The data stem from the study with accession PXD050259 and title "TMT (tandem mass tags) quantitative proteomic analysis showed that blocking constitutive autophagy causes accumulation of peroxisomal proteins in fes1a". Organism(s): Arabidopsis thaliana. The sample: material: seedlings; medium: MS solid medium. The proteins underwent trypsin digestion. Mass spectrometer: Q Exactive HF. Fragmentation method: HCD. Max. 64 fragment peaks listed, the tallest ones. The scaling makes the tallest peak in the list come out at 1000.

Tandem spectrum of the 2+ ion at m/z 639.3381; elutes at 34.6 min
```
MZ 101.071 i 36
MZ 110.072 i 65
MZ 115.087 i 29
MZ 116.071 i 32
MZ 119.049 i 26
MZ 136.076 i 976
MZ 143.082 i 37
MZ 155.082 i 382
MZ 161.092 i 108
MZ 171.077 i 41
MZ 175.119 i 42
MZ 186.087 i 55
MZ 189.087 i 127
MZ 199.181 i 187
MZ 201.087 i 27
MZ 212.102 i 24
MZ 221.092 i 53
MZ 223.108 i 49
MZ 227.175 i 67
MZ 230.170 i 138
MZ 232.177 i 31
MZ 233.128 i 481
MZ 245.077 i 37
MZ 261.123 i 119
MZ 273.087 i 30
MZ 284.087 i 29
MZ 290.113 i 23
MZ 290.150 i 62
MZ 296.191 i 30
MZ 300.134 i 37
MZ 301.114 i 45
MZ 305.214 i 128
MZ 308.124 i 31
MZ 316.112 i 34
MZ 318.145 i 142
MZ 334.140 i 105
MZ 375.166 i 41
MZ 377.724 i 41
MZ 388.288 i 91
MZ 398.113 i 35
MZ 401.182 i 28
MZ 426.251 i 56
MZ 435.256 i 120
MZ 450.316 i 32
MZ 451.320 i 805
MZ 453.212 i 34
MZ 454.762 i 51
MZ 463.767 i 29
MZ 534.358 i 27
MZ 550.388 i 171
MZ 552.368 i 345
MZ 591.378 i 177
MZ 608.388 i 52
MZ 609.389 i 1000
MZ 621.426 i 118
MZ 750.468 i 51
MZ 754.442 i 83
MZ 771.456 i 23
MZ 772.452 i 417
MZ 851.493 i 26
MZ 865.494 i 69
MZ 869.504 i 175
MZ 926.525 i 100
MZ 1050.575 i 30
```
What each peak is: 451.320 [y1+ +K[+304.2071]], 552.368 [y2+ +T], 609.389 [y3+ +G], 772.452 [y4+ +Y], 869.504 [y5+ +P], 435.256 [y5++], 926.525 [y6+ +G], 463.767 [y6++], 189.087 [b2+ +TS], 534.358 [y2-H2O+], 591.378 [y3-H2O+], 754.442 [y4-H2O+], 377.724 [y4-H2O++], 851.493 [y5-H2O+], 426.251 [y5-H2O++], 454.762 [y6-H2O++], 171.077 [b2-H2O+], 334.140 [b3-H2O+], 161.092 [a2+], 155.082 [internal GP], 221.092 [internal YG], 233.128 [internal PY-CO], 261.123 [internal PY], 290.113 [internal SYG-H2O], 308.124 [internal SYG], 318.145 [internal YGP], 375.166 [internal GPYG], 136.076 [immonium Y], 305.214 [cleaved tag]
Leading candidate: TSYGPYGTK[+304.2071] (0.99)
Mods: a TMTpro tag on K9
Chemical formula: C52[13C]7H89N11[15N]2O18
Mass error: -0.6 ppm